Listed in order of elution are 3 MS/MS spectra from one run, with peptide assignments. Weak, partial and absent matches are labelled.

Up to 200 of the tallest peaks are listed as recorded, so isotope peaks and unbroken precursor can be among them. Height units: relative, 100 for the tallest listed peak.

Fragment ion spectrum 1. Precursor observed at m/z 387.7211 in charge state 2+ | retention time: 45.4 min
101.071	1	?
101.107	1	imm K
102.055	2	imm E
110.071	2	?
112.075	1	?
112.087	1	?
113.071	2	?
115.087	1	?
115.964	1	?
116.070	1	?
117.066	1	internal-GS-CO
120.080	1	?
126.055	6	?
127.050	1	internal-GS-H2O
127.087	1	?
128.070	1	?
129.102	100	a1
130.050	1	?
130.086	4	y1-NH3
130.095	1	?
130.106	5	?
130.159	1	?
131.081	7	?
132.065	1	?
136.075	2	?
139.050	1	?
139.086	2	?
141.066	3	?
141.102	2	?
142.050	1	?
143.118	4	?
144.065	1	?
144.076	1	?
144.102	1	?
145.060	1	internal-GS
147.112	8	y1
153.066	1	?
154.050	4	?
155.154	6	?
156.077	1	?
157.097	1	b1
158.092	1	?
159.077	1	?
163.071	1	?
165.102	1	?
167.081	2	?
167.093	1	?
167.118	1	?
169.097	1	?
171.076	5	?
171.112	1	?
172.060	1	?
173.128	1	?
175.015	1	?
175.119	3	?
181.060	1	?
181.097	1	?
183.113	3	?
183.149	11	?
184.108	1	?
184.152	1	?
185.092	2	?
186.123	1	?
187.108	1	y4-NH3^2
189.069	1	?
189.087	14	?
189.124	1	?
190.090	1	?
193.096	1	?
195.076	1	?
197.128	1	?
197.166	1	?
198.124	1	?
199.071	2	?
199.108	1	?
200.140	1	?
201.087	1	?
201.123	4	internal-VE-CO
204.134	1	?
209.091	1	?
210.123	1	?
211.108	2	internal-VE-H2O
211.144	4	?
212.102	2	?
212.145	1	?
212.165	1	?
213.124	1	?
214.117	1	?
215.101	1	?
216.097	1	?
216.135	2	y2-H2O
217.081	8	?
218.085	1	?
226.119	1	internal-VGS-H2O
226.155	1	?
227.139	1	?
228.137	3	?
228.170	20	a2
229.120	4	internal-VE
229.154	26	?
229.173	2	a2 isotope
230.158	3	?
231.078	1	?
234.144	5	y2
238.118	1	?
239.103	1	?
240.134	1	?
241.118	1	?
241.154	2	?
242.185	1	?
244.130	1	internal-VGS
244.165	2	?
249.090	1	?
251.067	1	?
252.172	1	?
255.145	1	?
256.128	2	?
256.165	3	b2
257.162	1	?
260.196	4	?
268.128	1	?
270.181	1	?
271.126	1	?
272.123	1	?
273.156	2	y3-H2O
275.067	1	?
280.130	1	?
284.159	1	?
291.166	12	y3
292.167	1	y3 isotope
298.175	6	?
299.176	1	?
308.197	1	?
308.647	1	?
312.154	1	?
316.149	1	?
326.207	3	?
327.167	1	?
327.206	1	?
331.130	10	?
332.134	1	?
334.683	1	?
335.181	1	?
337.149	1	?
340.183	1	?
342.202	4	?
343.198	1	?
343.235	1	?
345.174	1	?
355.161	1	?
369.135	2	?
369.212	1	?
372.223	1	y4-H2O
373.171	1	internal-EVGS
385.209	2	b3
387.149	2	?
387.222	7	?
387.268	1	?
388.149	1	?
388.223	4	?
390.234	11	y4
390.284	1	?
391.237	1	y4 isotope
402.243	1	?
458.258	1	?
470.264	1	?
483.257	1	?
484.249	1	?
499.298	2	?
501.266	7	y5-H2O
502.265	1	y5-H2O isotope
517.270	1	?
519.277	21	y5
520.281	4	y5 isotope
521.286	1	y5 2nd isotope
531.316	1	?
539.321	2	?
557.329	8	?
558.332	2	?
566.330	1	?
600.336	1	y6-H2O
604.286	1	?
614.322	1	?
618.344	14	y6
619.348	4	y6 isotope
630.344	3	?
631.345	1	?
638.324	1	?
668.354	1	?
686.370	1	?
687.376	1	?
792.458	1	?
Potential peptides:
* (cam)-VVEVGSK - 90%
Modified residues: carbamidomethylation on the N-terminus
Elemental formula: C33H59N9O12
Mass error: -0.9 ppm
Taxon: Homo sapiens
Residues the ladder does not order: none

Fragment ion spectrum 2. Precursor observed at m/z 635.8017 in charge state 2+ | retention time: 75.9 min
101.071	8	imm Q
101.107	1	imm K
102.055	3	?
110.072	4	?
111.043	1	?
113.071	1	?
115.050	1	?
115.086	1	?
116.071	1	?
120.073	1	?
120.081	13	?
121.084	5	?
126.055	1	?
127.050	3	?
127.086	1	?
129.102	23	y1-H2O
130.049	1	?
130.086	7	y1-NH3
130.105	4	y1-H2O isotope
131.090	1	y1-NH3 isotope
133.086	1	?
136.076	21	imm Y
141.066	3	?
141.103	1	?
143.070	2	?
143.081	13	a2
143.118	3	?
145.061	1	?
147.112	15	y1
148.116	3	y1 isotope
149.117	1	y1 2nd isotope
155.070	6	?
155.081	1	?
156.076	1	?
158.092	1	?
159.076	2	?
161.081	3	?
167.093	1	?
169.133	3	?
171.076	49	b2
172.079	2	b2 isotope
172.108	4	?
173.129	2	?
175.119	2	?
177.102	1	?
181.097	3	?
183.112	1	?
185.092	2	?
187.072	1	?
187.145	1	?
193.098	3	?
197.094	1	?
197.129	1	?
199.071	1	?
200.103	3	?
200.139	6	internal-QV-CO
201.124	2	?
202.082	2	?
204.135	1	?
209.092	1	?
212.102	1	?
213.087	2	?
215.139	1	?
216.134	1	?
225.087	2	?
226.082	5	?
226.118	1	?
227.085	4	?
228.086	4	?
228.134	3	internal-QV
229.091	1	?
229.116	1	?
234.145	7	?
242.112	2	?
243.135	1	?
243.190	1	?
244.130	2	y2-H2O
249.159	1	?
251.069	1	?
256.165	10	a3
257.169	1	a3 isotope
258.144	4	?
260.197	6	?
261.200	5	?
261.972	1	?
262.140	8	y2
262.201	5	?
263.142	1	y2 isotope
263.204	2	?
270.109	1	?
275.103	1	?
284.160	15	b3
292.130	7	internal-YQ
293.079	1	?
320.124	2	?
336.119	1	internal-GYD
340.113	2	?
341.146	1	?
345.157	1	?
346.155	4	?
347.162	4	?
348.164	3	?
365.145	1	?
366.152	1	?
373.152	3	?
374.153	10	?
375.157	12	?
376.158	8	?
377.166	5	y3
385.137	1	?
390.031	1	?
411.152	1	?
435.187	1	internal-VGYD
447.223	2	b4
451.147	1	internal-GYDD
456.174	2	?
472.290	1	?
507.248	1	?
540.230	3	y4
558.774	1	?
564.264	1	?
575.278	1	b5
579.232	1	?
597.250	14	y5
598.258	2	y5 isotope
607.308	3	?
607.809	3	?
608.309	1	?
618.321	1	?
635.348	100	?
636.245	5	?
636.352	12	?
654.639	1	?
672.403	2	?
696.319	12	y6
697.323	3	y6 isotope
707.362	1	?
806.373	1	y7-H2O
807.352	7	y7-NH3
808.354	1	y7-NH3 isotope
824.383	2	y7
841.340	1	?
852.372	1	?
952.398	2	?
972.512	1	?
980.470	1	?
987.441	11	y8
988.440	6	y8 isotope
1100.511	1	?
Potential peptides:
* (+26)-SGIYQVGYDDK - 85%
Modified residues: an acetaldehyde adduct on the N-terminus
Mass error: +0.9 ppm
Taxon: Homo sapiens
Residues the ladder does not order: S1-G2

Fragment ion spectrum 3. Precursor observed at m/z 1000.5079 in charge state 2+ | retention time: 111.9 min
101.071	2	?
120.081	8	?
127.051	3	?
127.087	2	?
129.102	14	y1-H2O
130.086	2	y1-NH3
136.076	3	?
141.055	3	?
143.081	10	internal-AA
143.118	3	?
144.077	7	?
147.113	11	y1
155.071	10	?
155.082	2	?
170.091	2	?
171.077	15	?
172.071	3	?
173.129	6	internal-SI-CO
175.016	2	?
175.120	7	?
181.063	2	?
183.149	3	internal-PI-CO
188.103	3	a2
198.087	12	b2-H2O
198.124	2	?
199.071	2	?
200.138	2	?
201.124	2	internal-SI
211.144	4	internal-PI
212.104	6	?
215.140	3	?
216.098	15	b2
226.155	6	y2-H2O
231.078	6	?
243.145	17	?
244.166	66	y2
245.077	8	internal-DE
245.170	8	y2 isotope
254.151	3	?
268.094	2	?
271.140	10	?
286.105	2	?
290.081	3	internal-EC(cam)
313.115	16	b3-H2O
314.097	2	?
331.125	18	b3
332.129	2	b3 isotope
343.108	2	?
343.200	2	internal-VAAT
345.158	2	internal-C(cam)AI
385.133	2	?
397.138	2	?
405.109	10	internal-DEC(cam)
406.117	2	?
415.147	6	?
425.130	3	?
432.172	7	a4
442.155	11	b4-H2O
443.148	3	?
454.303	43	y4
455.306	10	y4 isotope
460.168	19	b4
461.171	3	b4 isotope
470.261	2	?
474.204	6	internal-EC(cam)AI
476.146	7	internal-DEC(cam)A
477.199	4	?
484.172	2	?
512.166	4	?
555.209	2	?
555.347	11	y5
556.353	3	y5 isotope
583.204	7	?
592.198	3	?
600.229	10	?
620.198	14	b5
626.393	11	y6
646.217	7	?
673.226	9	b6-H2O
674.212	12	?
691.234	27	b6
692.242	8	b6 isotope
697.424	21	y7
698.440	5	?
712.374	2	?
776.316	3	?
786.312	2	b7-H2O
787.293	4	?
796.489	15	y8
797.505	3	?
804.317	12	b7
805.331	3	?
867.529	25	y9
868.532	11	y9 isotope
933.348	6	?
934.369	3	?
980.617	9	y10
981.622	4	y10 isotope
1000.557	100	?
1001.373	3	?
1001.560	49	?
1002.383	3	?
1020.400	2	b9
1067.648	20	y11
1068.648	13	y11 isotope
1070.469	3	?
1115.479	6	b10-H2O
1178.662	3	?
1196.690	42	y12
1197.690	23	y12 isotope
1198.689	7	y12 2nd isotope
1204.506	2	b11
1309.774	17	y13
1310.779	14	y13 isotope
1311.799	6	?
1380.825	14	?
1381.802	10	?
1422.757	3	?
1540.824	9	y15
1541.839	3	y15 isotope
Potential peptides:
* (cam)-GTDEC(cam)AIESIAVAATPIPK - 55%

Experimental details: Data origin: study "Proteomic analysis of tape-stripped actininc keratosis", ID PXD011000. The analysed material came from Homo sapiens. The sample: material: skin stratum corneum (tape strip); clinical group: normal skin. The protein sample was treated with trypsin for digestion. Fragmentation was carried out by HCD, with Q Exactive as the instrument.